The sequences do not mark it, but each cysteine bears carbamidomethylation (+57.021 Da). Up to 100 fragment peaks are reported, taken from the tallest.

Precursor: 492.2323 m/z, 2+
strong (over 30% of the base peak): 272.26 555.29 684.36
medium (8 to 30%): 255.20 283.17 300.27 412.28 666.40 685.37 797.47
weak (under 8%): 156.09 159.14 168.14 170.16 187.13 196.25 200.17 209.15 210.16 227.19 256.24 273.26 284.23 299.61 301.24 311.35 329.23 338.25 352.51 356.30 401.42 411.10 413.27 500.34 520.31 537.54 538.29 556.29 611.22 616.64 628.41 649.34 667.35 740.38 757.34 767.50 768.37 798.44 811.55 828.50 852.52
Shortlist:
* WLEAQEAH (prob. 99%)
PTMs: none
Explained intensity: 78%
Backbone bonds with an ion: 6 of 7
From protein: Thioredoxin reductase (B9G79_16505, A0A1Z3NC99)
Protein positions: 307-314
Order not fixed by the main ion series: A4-Q5
Annotation: 156.09 (y1), 227.19 (y2), 356.30 (y3), 555.29 (y5), 684.36 (y6), 797.47 (y7), 300.27 (b2), 338.25 (y3-H2O), 666.40 (y6-H2O), 283.17 (b2-NH3), 412.28 (b3-NH3), 740.38 (b6-NH3), 272.26 (a2), 413.27 (b3-NH3 iso1), 556.29 (y5 iso1), 685.37 (y6 iso1), 798.44 (y7 iso1)

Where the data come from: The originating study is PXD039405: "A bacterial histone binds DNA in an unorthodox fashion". Sample details: organism: Bdellovibrio bacteriovorus; material: cells; extract: sucrose gradient top fraction (soluble cytosolic proteins); method: LTQ Orbitrap Velos, CID, 120 min stepped gradient. Proteins were digested with trypsin. Fragmentation type: CID. Fragment m/z values are accurate only to about 0.5.